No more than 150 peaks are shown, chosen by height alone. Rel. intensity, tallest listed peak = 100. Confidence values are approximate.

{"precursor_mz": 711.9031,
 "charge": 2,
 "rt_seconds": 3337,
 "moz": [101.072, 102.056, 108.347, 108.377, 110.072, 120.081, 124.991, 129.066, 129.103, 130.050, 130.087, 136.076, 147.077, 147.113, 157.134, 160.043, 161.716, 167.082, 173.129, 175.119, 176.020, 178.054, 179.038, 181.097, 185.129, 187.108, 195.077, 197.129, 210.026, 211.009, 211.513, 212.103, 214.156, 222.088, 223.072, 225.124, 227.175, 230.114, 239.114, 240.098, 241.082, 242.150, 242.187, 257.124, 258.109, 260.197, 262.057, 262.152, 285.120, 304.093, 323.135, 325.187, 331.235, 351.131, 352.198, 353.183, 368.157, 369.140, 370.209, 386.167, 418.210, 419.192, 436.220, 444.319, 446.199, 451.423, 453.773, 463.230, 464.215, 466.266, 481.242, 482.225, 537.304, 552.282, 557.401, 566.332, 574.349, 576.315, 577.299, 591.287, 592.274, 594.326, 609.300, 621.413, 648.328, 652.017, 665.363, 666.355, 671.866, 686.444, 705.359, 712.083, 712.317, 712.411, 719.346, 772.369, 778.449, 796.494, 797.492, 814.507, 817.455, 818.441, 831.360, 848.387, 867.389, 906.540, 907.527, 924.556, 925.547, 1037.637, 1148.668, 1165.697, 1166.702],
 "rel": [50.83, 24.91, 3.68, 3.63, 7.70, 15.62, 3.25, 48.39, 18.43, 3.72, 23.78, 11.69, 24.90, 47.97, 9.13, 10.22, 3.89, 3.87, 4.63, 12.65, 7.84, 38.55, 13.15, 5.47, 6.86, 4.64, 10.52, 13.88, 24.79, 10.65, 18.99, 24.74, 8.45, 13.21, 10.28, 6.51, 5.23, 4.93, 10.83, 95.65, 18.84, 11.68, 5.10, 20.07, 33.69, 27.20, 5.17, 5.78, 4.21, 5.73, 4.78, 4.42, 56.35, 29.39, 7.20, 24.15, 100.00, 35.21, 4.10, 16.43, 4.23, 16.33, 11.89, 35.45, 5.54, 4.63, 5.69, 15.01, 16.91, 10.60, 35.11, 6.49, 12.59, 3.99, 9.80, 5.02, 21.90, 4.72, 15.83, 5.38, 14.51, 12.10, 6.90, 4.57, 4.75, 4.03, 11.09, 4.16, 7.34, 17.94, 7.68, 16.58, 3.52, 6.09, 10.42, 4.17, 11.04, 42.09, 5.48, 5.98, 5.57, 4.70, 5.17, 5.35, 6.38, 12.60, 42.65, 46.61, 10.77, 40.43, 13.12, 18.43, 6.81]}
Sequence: none found

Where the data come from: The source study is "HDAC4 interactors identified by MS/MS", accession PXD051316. The biological source of the sample is Homo sapiens. Conditions of this sample: strain: SK-LMS-1; material: cell lysate; genotype: HDAC4-GFP expression; treatment: HDAC4-GFP pull-down (GFP-Trap beads); extract: immunoprecipitate, in-gel trypsin digest; method: nano LC-MS/MS, Top20 data-dependent acquisition. Digestion was done with trypsin. The technique used to fragment the peptides was HCD.